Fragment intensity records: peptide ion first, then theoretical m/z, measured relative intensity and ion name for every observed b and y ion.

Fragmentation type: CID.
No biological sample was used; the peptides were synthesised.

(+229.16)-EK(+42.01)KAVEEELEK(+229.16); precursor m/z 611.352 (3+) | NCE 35
309.705 : 2.0 y3^2; 329.210 : 3.0 b3^2;
359.213 : 1.0 b1; 364.729 : 6.0 b4^2;
374.226 : 1.0 y4^2; 376.276 : 63.0 y1;
414.263 : 27.0 b5^2; 438.747 : 3.0 y5^2;
478.784 : 14.0 b6^2; 503.269 : 6.0 y6^2;
505.318 : 100.0 y2; 529.318 : 4.0 b2;
543.306 : 19.0 b7^2; 552.803 : 3.0 y7^2;
588.321 : 6.0 y8^2; 618.402 : 34.0 y3;
652.369 : 2.0 y9^2; 657.413 : 8.0 b3;
664.369 : 63.0 b9^2; 728.450 : 25.0 b4;
747.445 : 17.0 y4; 827.519 : 9.0 b5;
876.488 : 12.0 y5; 956.561 : 4.0 b6;
1005.530 : 16.0 y6; 1085.604 : 1.0 b7

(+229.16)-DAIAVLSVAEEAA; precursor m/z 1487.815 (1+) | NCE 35
416.234 : 3.3 b2; 529.318 : 21.1 b3;
600.355 : 41.1 b4; 699.424 : 57.8 b5;
812.508 : 70.0 b6; 899.540 : 35.5 b7;
959.504 : 3.3 y10; 998.608 : 13.3 b8;
1069.646 : 55.6 b9; 1072.589 : 1.1 y11;
1198.688 : 53.3 b10; 1327.731 : 100.0 b11;
1398.768 : 91.1 b12

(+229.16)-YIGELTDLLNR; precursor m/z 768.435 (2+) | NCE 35
289.162 : 1.0 y2; 366.206 : 2.0 y6^2;
393.234 : 29.0 b1; 402.246 : 2.0 y3;
506.318 : 17.0 b2; 515.330 : 95.0 y4;
563.339 : 6.0 b3; 630.357 : 4.0 y5;
692.382 : 31.0 b4; 731.405 : 7.0 y6;
805.466 : 13.0 b5; 844.489 : 17.0 y7;
906.513 : 6.0 b6; 973.531 : 5.0 y8;
1021.540 : 100.0 b7; 1030.553 : 36.0 y9;
1134.624 : 13.0 b8; 1143.637 : 28.0 y10;
1247.708 : 7.0 b9; 1361.751 : 7.0 b10